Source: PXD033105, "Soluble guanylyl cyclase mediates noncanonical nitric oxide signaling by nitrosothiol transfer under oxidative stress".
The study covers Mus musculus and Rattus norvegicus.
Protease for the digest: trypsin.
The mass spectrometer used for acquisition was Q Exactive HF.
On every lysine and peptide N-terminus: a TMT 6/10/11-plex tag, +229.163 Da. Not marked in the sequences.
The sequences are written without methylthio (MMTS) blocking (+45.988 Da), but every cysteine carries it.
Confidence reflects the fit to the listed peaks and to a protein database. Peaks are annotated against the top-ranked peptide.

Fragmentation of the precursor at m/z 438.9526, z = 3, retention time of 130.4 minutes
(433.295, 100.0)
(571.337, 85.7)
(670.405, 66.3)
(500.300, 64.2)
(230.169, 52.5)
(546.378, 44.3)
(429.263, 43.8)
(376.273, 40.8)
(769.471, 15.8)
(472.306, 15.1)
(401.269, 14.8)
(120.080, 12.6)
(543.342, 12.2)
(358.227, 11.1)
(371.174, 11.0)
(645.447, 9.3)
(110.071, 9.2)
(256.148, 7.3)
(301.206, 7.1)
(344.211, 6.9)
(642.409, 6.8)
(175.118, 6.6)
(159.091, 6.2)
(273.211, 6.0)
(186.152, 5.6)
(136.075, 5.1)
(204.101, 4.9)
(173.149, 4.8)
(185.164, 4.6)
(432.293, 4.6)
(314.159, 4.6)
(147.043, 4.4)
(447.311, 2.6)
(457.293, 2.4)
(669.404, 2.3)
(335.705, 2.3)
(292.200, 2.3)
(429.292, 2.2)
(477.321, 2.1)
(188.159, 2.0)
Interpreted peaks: 230.169 whole tag, 273.211 a(1), 301.206 b(1), 358.227 b(2), 376.273 y(1), 401.269 a(3), 429.263 b(3), 433.295 y(2), 472.306 a(4), 500.300 b(4), 543.342 a(5), 546.378 y(3), 571.337 b(5), 642.409 a(6), 645.447 y(4), 670.405 b(6), 769.471 b(7)
Top candidate: AGAAAVVLGK
Posterior probability: 99%
Runners-up: none close
Modifications: only the fixed ones; Chemical formula: C54[13C]8H109N13[15N]2O15; Calculated mass: 1313.8437 Da; Precursor error: -5.8 ppm; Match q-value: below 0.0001; Order taken from the database: none